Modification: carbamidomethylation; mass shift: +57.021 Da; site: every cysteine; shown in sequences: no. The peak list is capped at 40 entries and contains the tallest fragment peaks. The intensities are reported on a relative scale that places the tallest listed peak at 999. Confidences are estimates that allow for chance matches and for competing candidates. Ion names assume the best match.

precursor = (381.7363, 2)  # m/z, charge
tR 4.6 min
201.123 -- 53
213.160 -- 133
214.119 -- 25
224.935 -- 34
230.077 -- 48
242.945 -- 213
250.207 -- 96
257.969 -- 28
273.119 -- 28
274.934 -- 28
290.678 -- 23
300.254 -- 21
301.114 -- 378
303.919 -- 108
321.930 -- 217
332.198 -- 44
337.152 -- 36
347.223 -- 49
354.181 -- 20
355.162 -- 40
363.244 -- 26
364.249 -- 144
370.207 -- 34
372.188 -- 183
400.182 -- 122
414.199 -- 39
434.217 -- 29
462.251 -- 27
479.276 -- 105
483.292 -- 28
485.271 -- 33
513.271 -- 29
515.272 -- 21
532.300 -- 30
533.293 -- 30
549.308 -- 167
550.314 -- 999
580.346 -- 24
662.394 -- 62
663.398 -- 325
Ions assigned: y2 +VK[+4.0251] = 250.21 | y3 +N = 364.25 | y4 +D = 479.28 | y5 +A = 550.31 | y6 +I = 663.40 | b2 +VI = 213.16 | b5 +ADN = 513.27 | y3-NH3 = 347.22 | y4-NH3 = 462.25 | y5-H2O = 532.30 | a5 = 485.27 | internal-NV = 214.12 | internal-DN = 230.08 | internal-ADN = 301.11 | internal-ADNV = 400.18 | internal-IADN = 414.20
Putative peptide: VIADNVK[+4.0251], 99%
Theoretical neutral mass: 761.4585 Da
Precursor mass error: -0.6 ppm
Bonds covered: 5 of 6
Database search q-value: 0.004
Source protein: Triosephosphate isomerase (TPI1, P60174)
Species: Homo sapiens

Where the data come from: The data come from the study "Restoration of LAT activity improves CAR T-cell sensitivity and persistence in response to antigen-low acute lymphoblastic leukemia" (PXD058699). Species sampled: Homo sapiens. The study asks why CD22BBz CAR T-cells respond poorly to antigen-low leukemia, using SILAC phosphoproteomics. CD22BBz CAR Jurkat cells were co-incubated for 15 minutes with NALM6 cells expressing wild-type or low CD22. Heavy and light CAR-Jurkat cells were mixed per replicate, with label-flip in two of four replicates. The sample: strain: Jurkat (CD22BBz CAR clone) co-incubated with NALM6; material: cells; time: 15 min co-incubation; extract: phosphopeptides (TiO2 and Fe-NTA enrichment); fraction: high pH fraction 5. The digestion used trypsin. Fragmentation by HCD; spectra measured on Q Exactive HF-X.